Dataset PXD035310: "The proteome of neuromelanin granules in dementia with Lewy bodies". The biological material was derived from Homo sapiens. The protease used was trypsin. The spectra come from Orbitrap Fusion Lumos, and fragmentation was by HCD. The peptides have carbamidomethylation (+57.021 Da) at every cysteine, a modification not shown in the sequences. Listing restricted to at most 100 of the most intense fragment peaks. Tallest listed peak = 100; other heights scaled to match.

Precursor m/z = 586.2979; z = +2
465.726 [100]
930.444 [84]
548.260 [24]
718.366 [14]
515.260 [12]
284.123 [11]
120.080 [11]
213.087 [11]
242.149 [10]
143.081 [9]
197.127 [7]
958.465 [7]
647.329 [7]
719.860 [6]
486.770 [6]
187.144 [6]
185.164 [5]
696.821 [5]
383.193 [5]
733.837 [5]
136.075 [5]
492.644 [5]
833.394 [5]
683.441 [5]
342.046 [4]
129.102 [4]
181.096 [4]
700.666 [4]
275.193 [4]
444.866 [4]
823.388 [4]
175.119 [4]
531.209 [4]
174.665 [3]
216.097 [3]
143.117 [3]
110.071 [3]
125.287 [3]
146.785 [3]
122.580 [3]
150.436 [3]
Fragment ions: 143.08 is b2, 175.12 is y1, 197.13 is int VP, 213.09 is int PD, 242.15 is b3, 284.12 is int PDA, 383.19 is int AVPD, 465.73 is y8++, 515.26 is y9++, 548.26 is y4, 647.33 is y5, 718.37 is y6, 833.39 is y7, 930.44 is y8
Leading candidate: AAVPDAVGK[+27.9949]CR [85%]; or none of these [15%]
Monoisotopic mass: 1170.5815 Da
Cleavages seen: 7 of 10
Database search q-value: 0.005
Precursor neutral mass: 1170.581 Da
Residues the ladder does not order: G8-C10